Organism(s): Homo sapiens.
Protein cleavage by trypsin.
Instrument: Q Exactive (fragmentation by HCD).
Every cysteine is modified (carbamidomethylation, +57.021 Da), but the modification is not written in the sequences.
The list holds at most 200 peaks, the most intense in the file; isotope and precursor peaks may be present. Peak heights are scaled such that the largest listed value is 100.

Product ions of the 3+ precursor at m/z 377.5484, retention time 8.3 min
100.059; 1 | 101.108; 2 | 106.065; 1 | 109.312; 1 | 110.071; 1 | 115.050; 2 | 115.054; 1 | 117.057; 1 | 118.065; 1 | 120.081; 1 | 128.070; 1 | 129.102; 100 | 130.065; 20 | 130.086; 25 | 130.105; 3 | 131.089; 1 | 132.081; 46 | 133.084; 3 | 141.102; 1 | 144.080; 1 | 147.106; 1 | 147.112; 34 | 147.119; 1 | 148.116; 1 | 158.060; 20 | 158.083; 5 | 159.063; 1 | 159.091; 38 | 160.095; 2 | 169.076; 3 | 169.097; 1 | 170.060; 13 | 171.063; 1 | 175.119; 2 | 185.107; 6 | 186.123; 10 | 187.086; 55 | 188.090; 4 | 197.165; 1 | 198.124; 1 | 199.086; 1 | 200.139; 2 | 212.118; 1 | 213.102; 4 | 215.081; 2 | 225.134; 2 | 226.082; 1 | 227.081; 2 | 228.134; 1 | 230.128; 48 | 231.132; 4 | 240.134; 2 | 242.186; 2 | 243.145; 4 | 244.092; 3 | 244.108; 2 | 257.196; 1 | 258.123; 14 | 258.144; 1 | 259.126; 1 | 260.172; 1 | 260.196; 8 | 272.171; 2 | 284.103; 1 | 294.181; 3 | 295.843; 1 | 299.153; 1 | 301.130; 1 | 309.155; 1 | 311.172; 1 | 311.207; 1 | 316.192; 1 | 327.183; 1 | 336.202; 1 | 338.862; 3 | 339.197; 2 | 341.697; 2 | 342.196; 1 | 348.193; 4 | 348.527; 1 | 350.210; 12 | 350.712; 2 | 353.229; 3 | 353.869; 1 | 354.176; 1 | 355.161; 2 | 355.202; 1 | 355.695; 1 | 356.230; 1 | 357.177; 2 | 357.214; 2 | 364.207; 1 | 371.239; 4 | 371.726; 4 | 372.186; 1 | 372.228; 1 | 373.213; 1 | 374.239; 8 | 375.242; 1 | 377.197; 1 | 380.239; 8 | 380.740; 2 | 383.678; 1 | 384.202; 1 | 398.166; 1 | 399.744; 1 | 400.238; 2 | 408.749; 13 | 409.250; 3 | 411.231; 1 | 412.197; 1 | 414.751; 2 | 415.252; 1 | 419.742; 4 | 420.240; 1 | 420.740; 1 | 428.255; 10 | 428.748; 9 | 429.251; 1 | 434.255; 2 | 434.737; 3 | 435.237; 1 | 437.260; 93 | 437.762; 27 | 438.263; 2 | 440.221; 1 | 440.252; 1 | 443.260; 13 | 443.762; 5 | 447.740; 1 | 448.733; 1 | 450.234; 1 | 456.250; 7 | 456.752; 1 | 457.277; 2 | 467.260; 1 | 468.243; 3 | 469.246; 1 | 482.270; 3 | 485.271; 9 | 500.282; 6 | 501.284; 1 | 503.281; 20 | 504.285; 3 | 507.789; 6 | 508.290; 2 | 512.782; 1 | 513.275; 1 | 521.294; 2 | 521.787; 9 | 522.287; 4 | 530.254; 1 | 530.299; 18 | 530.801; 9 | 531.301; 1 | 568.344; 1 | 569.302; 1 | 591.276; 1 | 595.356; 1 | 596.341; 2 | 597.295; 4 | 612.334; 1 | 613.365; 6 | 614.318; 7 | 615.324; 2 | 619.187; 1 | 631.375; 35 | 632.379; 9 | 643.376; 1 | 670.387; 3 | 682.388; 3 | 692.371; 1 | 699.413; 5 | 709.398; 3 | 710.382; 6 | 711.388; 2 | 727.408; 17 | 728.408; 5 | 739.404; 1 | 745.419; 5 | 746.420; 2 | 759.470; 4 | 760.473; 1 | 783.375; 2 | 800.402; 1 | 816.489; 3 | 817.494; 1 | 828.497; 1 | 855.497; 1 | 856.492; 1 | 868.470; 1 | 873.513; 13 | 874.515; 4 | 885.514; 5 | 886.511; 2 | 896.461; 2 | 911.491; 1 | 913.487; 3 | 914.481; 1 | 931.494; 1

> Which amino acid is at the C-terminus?
Lysine, K.

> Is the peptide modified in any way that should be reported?
No, nothing to report.

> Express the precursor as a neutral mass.
From (m/z − 1.00728) × 3 we get 1129.623 Da.

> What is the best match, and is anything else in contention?
1. AWGGKKENLK: 0.99

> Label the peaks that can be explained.
129.10 y1-H2O; 437.26 y8 2+; 230.13 a2; 159.09 immonium W; 631.38 y5; 147.11 y1; 437.76 y8 2+ isotope; 130.09 y1-NH3; 503.28 y4; 530.30 y9 2+; 258.12 b2; 443.26 internal GKKE; 873.51 y8; 408.75 y7 2+; 186.12 internal GK; 428.26 y8-H2O 2+; 485.27 y4-H2O; 521.79 y9-NH3 2+; 428.75 y8-NH3 2+; 530.80 y9 2+ isotope; 632.38 y5 isotope; 260.20 y2; 374.24 y3; 380.24 y6 2+; 613.37 y5-H2O; 500.28 internal KKEN; 522.29 y9-NH3 2+ isotope; 371.24 internal GGKK; 874.52 y8 isotope; 371.73 y6-NH3 2+; 231.13 a2 isotope; 243.15 internal GGK; 759.47 y6; 816.49 y7; 130.11 y1-H2O isotope; 409.25 y7 2+ isotope; 504.29 y4 isotope; 244.09 internal EN; 521.29 y9-H2O 2+; 160.10 immonium W isotope; 115.05 internal GG; 200.14 internal NL-CO; 357.18 internal ENL; 240.13 internal KE-H2O; 380.74 y6 2+ isotope; 357.21 y3-NH3; 244.11 internal WG; 438.26 y8 2+ 2nd isotope; 400.24 y7-NH3 2+; 242.19 y2-H2O; 101.11 immonium K; 257.20 internal KK; 259.13 b2 isotope; 258.14 internal KE; 372.19 internal KEN; 817.49 y7 isotope; 501.28 internal KKEN isotope; 760.47 y6 isotope; 226.08 internal EN-H2O; 855.50 y8-H2O; 399.74 y7-H2O 2+; 372.23 y6-NH3 2+ isotope; 131.09 y1-NH3 isotope; 148.12 y1 isotope; 356.23 y3-H2O; 429.25 y8-NH3 2+ isotope; 301.13 internal WGG; 375.24 y3 isotope; 531.30 y9 2+ 2nd isotope; 353.87 y9 3+; 354.18 internal KEN-H2O; 316.19 y5 2+; 228.13 internal NL